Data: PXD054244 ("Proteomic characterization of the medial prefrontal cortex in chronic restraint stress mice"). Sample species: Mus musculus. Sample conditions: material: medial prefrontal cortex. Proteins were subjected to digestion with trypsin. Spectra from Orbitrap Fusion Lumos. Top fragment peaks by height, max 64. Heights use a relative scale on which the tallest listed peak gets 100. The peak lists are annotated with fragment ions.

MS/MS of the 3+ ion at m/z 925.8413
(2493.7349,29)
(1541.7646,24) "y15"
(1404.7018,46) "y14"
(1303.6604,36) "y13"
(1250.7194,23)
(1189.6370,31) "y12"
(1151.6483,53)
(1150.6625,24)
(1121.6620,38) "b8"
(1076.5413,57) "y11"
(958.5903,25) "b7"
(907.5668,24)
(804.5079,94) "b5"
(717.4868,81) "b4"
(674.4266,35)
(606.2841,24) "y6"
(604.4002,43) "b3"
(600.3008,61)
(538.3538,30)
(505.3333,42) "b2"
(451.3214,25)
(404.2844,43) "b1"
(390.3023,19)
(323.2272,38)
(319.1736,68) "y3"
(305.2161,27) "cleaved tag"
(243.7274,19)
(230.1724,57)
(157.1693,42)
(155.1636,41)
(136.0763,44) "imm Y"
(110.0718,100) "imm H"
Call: (+304.21)-VTVISPGYIHTNLSVNAVTADGSR
Certainty: almost certain
Other candidates: n/a
Modifications: a TMTpro tag on the N-terminus | Molecular formula: C115[13C]7H200N32[15N]2O39 | Calculated mass: 2774.4887 Da | Explained intensity: 61% | Bond coverage: 14 of 23 | Source protein: Dehydrogenase/reductase SDR family member 7B (Dhrs7b, Q99J47) | Measured neutral mass: 2774.502 Da